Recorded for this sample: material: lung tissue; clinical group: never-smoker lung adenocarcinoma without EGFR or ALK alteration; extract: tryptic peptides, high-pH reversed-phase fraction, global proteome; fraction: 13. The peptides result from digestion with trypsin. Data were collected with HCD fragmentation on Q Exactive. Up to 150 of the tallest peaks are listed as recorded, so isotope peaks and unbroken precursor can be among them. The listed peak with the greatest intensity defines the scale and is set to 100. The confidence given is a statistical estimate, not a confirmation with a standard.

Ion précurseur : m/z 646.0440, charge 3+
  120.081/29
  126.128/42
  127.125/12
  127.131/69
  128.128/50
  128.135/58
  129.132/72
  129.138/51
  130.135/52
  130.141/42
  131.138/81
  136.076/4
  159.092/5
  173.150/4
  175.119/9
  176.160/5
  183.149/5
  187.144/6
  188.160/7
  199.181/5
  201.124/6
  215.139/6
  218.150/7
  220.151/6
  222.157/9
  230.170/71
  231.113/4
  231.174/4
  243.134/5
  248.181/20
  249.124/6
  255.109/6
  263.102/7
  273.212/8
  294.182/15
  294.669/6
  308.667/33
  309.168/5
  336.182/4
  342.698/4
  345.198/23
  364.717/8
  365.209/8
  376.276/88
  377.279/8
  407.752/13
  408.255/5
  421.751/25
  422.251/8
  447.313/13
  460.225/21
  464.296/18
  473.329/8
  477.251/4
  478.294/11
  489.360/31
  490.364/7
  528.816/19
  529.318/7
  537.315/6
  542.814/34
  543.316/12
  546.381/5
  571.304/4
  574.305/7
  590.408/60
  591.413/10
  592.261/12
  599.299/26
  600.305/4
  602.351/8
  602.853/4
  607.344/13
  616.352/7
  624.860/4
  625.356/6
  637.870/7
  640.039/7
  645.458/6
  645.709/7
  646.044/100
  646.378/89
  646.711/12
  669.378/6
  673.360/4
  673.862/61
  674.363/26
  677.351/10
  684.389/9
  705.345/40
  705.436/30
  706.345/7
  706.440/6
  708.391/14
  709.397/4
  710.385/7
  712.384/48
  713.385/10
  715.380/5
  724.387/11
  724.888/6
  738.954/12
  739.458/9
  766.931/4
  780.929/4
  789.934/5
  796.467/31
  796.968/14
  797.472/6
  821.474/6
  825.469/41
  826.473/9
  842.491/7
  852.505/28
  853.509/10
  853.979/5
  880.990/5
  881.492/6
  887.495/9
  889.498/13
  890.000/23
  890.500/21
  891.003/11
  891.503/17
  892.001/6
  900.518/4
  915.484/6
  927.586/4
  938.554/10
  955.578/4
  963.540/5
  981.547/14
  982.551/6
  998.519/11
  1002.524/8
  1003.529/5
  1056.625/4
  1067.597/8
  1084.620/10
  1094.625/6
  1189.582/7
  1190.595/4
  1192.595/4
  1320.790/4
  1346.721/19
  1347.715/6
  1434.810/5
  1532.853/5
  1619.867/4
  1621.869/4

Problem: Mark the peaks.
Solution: y1 376.28; y2 489.36; y3 590.41; y4 705.44; y5 852.51; y6 981.55; y7 1094.63; y9 1320.79; y10^2 738.95; y11^2 796.47; b1 345.20; b2 460.23; b3^2 308.67; b4^2 365.21; b5 842.49; b5^2 421.75; b6 955.58; b6^2 478.29; b7 1084.62; b7^2 542.81; b8^2 616.35; b9 1346.72; b9^2 673.86; b10^2 724.39; b11^2 780.93; y6-18 963.54; b3-17 599.30; b4-17 712.38; b5-17 825.47; b6-17 938.55; b7-17 1067.60; b8-18^2 607.34; b10-18^2 715.38; a6 927.59; a7 1056.63; precursor-18^3 640.04; precursor^3 646.04; int TL-28 187.14; int TL 215.14; int IE 243.13; int FD 263.10; immonium F 120.08; cleaved tag 230.17; tag reporter 126.13; tag reporter 127.13; tag reporter 127.13; tag reporter 128.13; tag reporter 128.14; tag reporter 129.13; tag reporter 129.14; tag reporter 130.14; tag reporter 130.14; tag reporter 131.14; cleaved tag 13C 231.17; b3^2 13C 309.17; y1 13C 377.28; b5^2 13C 422.25; y2 13C 490.36; b7^2 13C 543.32; y3 13C 591.41; b3-17 13C 600.31; precursor^3 13C 646.38; precursor^3 13C2 646.71; b9^2 13C 674.36; y4 13C 706.44; b4-17 13C 713.39; b10^2 13C 724.89; y10^2 13C 739.46; y11^2 13C 796.97; y11^2 13C2 797.47; b5-17 13C 826.47; y5 13C 853.51; y6 13C 982.55; b9 13C 1347.72

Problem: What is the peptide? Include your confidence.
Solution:
#1 [TMT6plex]-DDRILIEFDTLK[TMT6plex] - 0.99

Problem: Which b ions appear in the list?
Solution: b1, b2, b3, b4, b5, b6, b7, b8, b9, b10 and b11.